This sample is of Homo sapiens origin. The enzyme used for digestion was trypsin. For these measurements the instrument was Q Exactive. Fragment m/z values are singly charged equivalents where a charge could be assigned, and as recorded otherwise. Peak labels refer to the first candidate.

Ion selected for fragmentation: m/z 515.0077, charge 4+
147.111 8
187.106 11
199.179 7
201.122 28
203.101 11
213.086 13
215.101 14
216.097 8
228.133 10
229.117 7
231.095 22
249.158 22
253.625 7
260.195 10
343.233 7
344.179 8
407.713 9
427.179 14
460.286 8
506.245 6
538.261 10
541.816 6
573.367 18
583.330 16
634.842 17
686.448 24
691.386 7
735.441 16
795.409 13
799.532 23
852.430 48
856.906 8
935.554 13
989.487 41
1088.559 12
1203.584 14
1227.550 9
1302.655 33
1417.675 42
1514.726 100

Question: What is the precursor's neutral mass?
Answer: The neutral mass is 2056.002 Da, from (m/z − 1.00728) × 4.

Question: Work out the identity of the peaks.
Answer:
147.111 y1 +K
260.195 y2 +L
583.330 y4 +WH
795.409 y6 +PD
852.430 y7 +G
989.487 y8 +H
1088.559 y9 +V
1203.584 y10 +D
1302.655 y11 +V
1417.675 y12 +D
1514.726 y13 +P
215.101 b2 +VD
856.906 y15-NH3^2
187.106 a2
201.122 internal DI-CO
213.086 internal PD
216.097 internal NT
228.133 internal IN
229.117 internal DI
427.179 internal PDVD

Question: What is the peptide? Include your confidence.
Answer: VDINTPDVDVHGPDWHLK, 0.99

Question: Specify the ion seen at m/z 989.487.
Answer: At m/z 989.487: y8, corresponding to the last 8 residues (HGPDWHLK), charge 1+.

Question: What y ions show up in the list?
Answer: y1, y2, y4, y6, y7, y8, y9, y10, y11, y12 and y13.